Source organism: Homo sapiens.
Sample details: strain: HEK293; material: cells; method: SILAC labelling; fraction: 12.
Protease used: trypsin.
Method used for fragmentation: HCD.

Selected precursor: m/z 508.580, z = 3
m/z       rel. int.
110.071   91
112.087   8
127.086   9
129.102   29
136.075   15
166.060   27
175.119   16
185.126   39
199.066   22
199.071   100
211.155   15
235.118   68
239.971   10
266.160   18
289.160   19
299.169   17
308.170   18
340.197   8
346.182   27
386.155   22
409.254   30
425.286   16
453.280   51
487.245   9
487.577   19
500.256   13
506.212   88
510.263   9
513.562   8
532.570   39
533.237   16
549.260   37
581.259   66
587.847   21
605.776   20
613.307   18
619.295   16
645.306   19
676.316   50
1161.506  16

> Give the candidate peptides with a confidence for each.
PHKPPGSM(ox)GLC(cam)GGGR
How sure: probable

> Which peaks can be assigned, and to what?
H immonium 110.071; y5 506.212; b2 235.118; y12 2+ 581.259; y7 676.316; y12-CH4SO 2+ 549.260; y4 346.182; y13 2+ 645.306; y3 289.160; y13-CH4SO 2+ 613.307; HK internal 266.160; y12 1161.506; y6 619.295; y1 175.119; precursor-CH4SO 3+ 487.245; R-NH3 immonium 112.087

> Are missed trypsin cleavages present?
Zero.

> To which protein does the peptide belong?
Signal-induced proliferation-associated 1-like protein 3 (SIPA1L3, O60292), residues 1334 to 1348.

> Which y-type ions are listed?
y1, y3, y4, y5, y6, y7, y12 and y13.

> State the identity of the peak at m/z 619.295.
m/z 619.295 corresponds to y6, i.e. the last 6 residues (LCGGGR), charge 1+.